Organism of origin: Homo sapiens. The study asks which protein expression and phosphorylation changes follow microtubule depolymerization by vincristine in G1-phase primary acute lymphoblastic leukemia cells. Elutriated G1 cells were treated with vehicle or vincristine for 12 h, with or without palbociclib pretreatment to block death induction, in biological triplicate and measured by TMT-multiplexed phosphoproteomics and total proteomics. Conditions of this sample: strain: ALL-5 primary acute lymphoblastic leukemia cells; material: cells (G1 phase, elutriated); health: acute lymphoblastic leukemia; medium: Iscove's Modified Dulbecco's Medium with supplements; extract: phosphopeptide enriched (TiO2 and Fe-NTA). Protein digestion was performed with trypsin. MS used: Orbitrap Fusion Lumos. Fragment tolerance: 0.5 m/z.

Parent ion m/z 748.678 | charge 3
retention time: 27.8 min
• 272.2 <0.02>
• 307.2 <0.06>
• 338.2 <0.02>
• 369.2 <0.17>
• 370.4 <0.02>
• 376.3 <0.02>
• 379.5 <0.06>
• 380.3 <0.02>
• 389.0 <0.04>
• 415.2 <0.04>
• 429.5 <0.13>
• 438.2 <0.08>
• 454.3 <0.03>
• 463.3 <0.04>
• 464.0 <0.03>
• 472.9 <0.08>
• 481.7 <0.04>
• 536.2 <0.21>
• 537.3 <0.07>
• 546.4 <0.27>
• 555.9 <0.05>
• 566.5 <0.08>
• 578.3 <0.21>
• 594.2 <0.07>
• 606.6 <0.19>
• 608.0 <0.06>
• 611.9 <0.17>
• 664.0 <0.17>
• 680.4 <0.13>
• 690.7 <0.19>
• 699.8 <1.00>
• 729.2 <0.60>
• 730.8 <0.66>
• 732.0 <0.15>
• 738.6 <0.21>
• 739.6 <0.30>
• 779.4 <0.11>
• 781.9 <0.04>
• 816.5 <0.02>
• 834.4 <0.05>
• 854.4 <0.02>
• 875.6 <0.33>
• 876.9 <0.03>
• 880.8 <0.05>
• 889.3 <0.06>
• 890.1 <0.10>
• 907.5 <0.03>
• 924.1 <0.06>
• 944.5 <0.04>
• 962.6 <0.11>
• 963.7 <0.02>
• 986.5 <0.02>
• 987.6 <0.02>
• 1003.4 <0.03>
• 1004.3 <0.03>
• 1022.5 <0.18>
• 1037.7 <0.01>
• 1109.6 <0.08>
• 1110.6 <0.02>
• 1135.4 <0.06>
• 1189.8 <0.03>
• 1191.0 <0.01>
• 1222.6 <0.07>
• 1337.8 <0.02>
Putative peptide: (tmt)-NSM(ox)PTVSFLDQDQS(ph)PPR (99%)
Calculated mass: 2243.0133 Da; Matched intensity: 32%; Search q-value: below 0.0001; Protein match: Rho GTPase-activating protein 32 (ARHGAP32, A7KAX9); Position in protein: 1190-1206; Order not shown by the fragments: N1-M3, P4-V6, D12-Q13, P16-R17
Fragment annotation:
272.2	y(2)
369.2	y(3)
438.2	y(4)-H3PO4
454.3	y(7)(2+)
536.2	y(4)
537.3	y(4) 13C
546.4	b(8)-H2O(2+)
566.5	y(5)-H3PO4
578.3	b(3)
611.9	b(9)(2+)
779.4	y(6)
875.6	b(6)
944.5	b(7)-H2O
962.6	b(7)
963.7	b(7) 13C
986.5	b(16)-H3PO4(2+)
1022.5	y(8)
1037.7	y(9)-H3PO4
1109.6	b(8)
1110.6	b(8) 13C
1135.4	y(9)
1222.6	b(9)
1337.8	b(10)